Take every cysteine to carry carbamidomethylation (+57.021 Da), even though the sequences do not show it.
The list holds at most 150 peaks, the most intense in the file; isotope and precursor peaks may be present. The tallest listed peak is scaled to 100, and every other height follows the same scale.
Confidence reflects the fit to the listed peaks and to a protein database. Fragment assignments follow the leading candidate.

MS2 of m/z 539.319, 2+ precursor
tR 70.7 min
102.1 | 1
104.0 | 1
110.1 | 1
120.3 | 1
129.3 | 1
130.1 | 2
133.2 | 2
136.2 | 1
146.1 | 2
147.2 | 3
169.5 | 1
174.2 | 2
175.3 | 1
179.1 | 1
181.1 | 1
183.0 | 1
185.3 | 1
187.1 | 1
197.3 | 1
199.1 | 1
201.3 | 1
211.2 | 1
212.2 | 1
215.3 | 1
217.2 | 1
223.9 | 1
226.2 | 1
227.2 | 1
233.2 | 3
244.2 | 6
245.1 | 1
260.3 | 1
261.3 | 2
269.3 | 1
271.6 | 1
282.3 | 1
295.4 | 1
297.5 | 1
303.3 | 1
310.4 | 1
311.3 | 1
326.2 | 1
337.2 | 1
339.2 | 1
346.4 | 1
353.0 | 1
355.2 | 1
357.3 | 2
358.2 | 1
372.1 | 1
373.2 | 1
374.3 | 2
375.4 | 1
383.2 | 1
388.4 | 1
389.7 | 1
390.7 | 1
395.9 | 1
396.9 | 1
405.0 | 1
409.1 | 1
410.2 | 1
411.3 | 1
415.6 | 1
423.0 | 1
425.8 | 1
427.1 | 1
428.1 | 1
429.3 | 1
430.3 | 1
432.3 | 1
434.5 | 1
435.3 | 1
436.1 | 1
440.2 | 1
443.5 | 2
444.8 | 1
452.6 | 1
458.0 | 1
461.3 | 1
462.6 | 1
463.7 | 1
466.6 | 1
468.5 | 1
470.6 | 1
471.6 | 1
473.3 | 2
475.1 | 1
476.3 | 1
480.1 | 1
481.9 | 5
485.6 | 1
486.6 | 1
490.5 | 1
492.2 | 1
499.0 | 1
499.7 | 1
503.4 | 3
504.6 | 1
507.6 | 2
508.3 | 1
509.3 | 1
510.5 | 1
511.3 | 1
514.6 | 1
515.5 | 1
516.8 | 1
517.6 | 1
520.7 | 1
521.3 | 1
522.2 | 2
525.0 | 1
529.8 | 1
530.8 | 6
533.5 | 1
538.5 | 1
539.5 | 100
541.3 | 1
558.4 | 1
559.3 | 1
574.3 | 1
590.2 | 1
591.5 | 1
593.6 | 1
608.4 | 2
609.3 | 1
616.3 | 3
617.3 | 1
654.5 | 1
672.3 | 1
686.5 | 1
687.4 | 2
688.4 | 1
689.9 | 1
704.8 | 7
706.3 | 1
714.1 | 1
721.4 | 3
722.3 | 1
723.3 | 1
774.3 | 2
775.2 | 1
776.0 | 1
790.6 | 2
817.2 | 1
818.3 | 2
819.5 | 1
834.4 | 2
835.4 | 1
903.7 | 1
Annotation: y1 147.2; b2-H2O 226.2; b2 244.2; y2 260.3; b3-H2O 339.2; b3 357.3; y3 388.4; y5 574.3; b6-H2O 672.3; y6 721.4; y6 13C 722.3; b7 818.3; b7 13C 819.5; y7 834.4; y7 13C 835.4
Best candidate: KDLFGEKIK
Est. probability: 98%
Formula: C50H84N12O14
Calculated mass: 1076.6230 Da
Backbone bonds with an ion: 6 of 8
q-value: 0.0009
Neutral mass: 1076.623 Da
Order not fixed by the main ion series: K1-D2, G5-E6

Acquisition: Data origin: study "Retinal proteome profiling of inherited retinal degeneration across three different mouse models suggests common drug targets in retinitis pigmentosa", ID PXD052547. Material from Mus musculus was analysed. Recorded for this sample: material: retina; genotype: RhoP23H/WT heterozygous; health: retinitis pigmentosa model (autosomal dominant). The digest was prepared with trypsin. Fragmentation was carried out by HCD, with Orbitrap Fusion Lumos as the instrument. MS2 resolution: low (0.5 m/z tolerance).